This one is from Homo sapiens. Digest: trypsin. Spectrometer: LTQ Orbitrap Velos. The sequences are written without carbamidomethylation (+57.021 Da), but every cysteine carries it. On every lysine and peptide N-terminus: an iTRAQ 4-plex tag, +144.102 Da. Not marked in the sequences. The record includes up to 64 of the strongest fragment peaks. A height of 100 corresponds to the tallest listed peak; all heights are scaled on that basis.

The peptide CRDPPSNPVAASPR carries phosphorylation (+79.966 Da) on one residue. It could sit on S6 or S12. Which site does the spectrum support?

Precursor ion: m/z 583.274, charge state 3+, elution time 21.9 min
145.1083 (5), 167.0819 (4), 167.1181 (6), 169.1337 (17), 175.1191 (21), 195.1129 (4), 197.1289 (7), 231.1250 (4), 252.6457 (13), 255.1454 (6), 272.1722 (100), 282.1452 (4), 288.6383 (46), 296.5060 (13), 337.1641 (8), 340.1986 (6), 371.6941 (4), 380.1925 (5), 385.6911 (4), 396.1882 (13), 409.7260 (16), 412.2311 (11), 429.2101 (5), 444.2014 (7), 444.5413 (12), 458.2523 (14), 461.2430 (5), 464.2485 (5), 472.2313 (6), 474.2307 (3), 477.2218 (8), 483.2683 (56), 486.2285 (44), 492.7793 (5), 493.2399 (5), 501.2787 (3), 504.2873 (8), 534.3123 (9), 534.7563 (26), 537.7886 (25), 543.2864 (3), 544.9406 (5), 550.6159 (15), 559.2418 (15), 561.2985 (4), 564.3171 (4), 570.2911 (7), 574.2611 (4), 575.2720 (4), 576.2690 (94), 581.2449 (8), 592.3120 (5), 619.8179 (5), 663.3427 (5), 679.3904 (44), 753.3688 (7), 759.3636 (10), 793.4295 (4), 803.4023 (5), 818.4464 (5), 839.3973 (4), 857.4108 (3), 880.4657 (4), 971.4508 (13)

The assignment to S12 agrees with b7++ at 486.2285, b8++ at 534.7563 and b7 at 971.4508, while the assignment to S6 does not. Position of the modification: S12. Written out: CRDPPSNPVAAS[Phospho]PR.

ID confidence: 99%
Labelled peaks:
  145.1083 tag ion
  167.1181 internal-PP-CO
  169.1337 internal-PV-CO
  175.1191 y1
  195.1129 internal-PP
  197.1289 internal-PV
  231.1250 b2++
  255.1454 y2-NH3
  272.1722 y2
  282.1452 internal-PPS
  288.6383 b3++
  337.1641 b4++
  340.1986 y7-H3PO4++
  385.6911 b5++
  396.1882 internal-PPSN
  412.2311 y4-H3PO4
  429.2101 b6++
  461.2430 b2
  477.2218 b7-H2O++
  483.2683 y5-H3PO4
  486.2285 b7++
  493.2399 internal-PPSNP
  534.7563 b8++
  537.7886 y11-H3PO4++
  550.6159 precursor-H3PO4+++
  559.2418 b3-NH3
  576.2690 b3
  581.2449 y5
  592.3120 internal-PPSNPV
  679.3904 y7-H3PO4
  759.3636 y7-H2O
  793.4295 y8-H3PO4
  839.3973 b6-H2O
  857.4108 b6
  880.4657 y9-H3PO4
  971.4508 b7